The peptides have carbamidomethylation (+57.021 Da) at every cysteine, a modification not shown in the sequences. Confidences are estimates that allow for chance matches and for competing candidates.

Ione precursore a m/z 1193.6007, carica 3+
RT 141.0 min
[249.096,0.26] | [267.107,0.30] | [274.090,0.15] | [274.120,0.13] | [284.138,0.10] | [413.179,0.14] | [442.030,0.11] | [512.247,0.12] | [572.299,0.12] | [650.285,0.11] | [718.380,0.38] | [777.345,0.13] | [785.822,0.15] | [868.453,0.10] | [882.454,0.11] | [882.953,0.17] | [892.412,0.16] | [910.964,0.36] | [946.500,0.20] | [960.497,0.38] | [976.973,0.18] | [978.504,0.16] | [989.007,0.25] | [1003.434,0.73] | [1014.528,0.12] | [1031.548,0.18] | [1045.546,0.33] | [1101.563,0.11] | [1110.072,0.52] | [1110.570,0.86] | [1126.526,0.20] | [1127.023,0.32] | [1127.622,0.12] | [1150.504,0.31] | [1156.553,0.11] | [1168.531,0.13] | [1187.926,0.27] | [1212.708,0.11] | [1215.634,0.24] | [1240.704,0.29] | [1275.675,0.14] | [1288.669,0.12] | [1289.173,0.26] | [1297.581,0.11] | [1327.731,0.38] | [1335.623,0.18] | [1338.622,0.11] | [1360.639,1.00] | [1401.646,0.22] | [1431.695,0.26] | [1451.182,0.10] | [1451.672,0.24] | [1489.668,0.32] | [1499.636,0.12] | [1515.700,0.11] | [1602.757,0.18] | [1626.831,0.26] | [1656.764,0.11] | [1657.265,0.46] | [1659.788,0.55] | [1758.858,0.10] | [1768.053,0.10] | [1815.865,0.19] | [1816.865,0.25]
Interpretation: GIYLRDPAQILSPSDHGVGIEPIFPENTGNSER
Certainty: 90%
PTMs: none; Formula: C157H244N44O52; Theoretical neutral mass: 3577.7801 Da; Error: +0.0 ppm; Intensity explained: 66%; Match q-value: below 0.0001; From protein: Tripeptidyl-peptidase 2 (TPP2, A0A671TKE1); Location: 533-565; Species: Sparus aurata; Neutral mass: 3577.780 Da
Annotation:
| m/z | ion |
|---|---|
| 777.345 | y7 |
| 1003.434 | y9 |
| 1150.504 | y10 |
| 1360.639 | y12 |
| 1489.668 | y13 |
| 1602.757 | y14 |
| 1659.788 | y15 |
| 1758.858 | y16 |
| 1815.865 | y17 |
| 976.973 | y18^2 |
| 1126.526 | y21^2 |
| 718.380 | b6 |
| 1014.528 | b9 |
| 1127.622 | b10 |
| 1240.704 | b11 |
| 1327.731 | b12 |
| 1626.831 | b15 |
| 882.454 | b16^2 |
| 910.964 | b17^2 |
| 960.497 | b18^2 |
| 989.007 | b19^2 |
| 1045.546 | b20^2 |
| 1110.072 | b21^2 |
| 1288.669 | b24^2 |
| 868.453 | b8-18 |
| 1101.563 | b21-17^2 |
| 1212.708 | a11 |
| 1187.926 | parent-17^3 |
| 882.953 | b16^2 13C |
| 1110.570 | b21^2 13C |
| 1127.023 | y21^2 13C |
| 1289.173 | b24^2 13C |
| 1816.865 | y17 13C |

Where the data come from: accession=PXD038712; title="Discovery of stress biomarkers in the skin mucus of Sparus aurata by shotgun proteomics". Sample origin: Sparus aurata. Sample details: material: skin mucus; treatment: hypoxia. Proteolytic enzyme: trypsin. Mass spectrometer: Q Exactive.